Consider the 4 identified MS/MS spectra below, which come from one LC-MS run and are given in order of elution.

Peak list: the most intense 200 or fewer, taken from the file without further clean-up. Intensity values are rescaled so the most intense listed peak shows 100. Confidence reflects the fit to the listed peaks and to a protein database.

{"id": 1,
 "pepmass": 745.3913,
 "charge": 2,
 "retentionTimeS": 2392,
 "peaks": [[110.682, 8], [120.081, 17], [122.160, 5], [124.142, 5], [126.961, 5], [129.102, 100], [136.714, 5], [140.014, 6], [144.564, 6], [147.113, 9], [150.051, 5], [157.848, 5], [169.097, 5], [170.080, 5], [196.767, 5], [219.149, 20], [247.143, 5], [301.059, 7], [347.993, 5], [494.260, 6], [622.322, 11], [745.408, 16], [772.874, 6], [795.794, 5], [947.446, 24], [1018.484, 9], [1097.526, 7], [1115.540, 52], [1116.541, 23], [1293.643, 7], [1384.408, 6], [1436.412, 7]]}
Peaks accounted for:
m/z 147.113: y1 +K
m/z 947.446: y8
m/z 1018.484: y9 +A
m/z 1115.540: y10 +P
m/z 622.322: y11++ +K
m/z 247.143: b2 +FV
m/z 129.102: y1-H2O
m/z 1097.526: y10-H2O
m/z 219.149: a2
m/z 169.097: PA internal
m/z 494.260: PAPID internal
m/z 120.081: imm(F)
m/z 1116.541: y10 isotope
Suggested sequence: FVKPAPIDQEMSK
Confidence: probable
Modified residues: none
Error: +2.3 ppm
Share of listed intensity explained: 71%
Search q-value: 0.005
Taxon: Dicentrarchus labrax
Observed mass: 1488.768 Da

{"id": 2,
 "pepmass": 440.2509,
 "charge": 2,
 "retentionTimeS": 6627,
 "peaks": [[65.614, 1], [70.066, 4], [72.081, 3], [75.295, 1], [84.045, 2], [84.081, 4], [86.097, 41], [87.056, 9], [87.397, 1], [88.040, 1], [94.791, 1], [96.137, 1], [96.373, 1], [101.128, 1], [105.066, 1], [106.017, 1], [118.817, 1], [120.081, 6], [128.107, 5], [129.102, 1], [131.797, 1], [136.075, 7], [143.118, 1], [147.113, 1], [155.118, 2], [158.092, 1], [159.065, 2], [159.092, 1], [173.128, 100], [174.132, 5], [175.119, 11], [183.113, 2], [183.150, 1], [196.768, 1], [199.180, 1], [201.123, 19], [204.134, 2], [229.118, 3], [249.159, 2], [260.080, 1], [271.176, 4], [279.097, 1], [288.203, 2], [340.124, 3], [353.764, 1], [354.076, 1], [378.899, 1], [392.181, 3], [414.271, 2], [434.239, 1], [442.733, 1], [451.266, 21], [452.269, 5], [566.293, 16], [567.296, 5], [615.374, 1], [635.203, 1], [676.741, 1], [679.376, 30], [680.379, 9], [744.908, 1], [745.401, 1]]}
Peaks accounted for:
m/z 175.119: y1 +R
m/z 288.203: y2 +L
m/z 451.266: y3 +Y
m/z 566.293: y4 +D
m/z 679.376: y5 +L
m/z 201.123: b2 +SI
m/z 158.092: y1-NH3
m/z 271.176: y2-NH3
m/z 434.239: y3-NH3
m/z 183.113: b2-H2O
m/z 173.128: a2
m/z 229.118: LD internal
m/z 279.097: DY internal
m/z 392.181: LDY internal
m/z 86.097: imm(L/I)
m/z 88.040: imm(D)
m/z 136.075: imm(Y)
m/z 174.132: a2 isotope
m/z 452.269: y3 isotope
m/z 567.296: y4 isotope
m/z 680.379: y5 isotope
Suggested sequence: SILDYLR
Confidence: probable
Modified residues: none
Error: +1.2 ppm
Share of listed intensity explained: 78%
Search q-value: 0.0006
Observed mass: 878.487 Da

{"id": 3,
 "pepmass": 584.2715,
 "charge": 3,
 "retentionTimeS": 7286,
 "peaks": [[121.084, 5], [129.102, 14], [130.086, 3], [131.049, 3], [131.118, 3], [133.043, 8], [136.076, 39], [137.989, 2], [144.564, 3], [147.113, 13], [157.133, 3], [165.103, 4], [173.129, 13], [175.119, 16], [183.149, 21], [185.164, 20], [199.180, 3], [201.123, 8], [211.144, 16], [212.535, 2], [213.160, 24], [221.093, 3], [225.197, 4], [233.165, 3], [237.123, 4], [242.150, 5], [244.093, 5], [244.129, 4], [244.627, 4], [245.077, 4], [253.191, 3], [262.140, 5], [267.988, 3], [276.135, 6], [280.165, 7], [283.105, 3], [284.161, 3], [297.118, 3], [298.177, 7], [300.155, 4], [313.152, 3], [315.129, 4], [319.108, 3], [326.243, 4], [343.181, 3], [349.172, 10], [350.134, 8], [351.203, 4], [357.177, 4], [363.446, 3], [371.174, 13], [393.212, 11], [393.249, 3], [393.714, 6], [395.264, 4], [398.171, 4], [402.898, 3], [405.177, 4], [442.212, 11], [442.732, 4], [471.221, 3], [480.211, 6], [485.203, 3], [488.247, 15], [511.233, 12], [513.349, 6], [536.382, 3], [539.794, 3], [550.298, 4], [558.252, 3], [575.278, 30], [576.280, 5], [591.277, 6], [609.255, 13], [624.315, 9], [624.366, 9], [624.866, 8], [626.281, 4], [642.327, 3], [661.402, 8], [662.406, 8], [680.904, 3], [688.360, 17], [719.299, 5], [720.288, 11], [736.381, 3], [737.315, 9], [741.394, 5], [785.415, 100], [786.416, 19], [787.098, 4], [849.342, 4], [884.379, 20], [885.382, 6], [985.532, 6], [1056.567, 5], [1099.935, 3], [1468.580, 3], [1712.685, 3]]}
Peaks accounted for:
m/z 147.113: y1 +K
m/z 262.140: y2 +D
m/z 349.172: y3 +S
m/z 480.211: y4 +M
m/z 609.255: y5 +E
m/z 737.315: y6 +Q
m/z 884.379: y7 +F
m/z 242.150: b2 +LQ
m/z 357.177: b3 +D
m/z 591.277: b5 +AY
m/z 129.102: y1-H2O
m/z 130.086: y1-NH3
m/z 244.129: y2-H2O
m/z 719.299: y6-H2O
m/z 720.288: y6-NH3
m/z 315.129: QDA internal
m/z 350.134: DAY internal
m/z 398.171: AYY internal
m/z 405.177: FQE internal
m/z 136.076: imm(Y)
m/z 885.382: y7 isotope
Suggested sequence: LQDAYYIFQEMSDK
Confidence: confident
Modified residues: none
Error: +0.4 ppm
Share of listed intensity explained: 24%
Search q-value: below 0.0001
Observed mass: 1749.793 Da

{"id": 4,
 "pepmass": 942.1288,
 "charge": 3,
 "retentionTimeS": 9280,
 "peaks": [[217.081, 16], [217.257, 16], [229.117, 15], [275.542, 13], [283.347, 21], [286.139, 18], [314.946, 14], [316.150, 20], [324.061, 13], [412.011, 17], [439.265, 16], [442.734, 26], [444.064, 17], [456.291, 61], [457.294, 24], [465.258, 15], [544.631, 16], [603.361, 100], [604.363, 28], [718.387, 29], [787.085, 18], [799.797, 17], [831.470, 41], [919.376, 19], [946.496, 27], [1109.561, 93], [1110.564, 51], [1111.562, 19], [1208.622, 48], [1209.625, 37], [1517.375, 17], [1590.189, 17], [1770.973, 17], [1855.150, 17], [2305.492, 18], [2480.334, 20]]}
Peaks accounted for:
m/z 456.291: y4
m/z 603.361: y5 +F
m/z 718.387: y6 +D
m/z 831.470: y7 +L
m/z 946.496: y8 +D
m/z 1109.561: y9 +Y
m/z 1208.622: y10 +V
m/z 217.081: b2 +SE
m/z 316.150: b3 +V
m/z 919.376: b8
m/z 439.265: y4-NH3
m/z 229.117: EV internal
m/z 286.139: LDG internal
m/z 457.294: y4 isotope
m/z 604.363: y5 isotope
m/z 1110.564: y9 isotope
m/z 1111.562: y9 2nd isotope
m/z 1209.625: y10 isotope
Suggested sequence: SEVNTDC(+57.02)LLDGLDALVYDLDFPALR
Confidence: probable
Modified residues: carbamidomethylation on C7
Error: +0.3 ppm
Share of listed intensity explained: 68%
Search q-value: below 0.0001
Taxon: Dicentrarchus labrax
Observed mass: 2823.365 Da

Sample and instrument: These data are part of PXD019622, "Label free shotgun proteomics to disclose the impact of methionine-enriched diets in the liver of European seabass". Source species: Dicentrarchus labrax. The protease used was trypsin. Spectra were acquired on Q Exactive.